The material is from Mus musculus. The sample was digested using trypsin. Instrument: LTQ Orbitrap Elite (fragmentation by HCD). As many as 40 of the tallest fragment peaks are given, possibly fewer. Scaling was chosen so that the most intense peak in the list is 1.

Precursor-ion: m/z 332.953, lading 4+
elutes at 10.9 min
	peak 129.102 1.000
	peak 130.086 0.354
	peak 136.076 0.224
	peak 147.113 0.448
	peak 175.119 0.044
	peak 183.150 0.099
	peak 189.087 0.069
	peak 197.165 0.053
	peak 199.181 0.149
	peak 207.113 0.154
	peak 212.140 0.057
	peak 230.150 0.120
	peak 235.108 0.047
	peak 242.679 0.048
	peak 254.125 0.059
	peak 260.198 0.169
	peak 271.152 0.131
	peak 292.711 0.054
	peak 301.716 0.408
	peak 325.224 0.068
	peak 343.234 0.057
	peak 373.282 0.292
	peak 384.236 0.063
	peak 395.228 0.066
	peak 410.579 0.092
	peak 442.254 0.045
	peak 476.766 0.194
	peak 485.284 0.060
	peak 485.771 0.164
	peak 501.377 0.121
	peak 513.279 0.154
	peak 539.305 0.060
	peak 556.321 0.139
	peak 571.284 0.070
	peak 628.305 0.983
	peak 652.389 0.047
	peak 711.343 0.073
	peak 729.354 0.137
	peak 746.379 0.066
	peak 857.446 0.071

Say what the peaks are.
[(147.11, "y1 +K"), (260.20, "y2 +I"), (373.28, "y3 +L"), (501.38, "y4 +K"), (301.72, "y5 2+ +T"), (410.58, "y11 3+"), (130.09, "y1-NH3"), (242.68, "y4-NH3 2+"), (292.71, "y5-H2O 2+"), (129.10, "a2"), (212.14, "int. TK-H2O"), (230.15, "int. TK"), (271.15, "int. GGR"), (325.22, "int. TKL-H2O"), (343.23, "int. TKL"), (384.24, "int. GGRL")]

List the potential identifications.
1) VGGRLEDTKLIK (0.99)

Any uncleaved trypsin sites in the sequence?
The count is 2, after R4 and K9.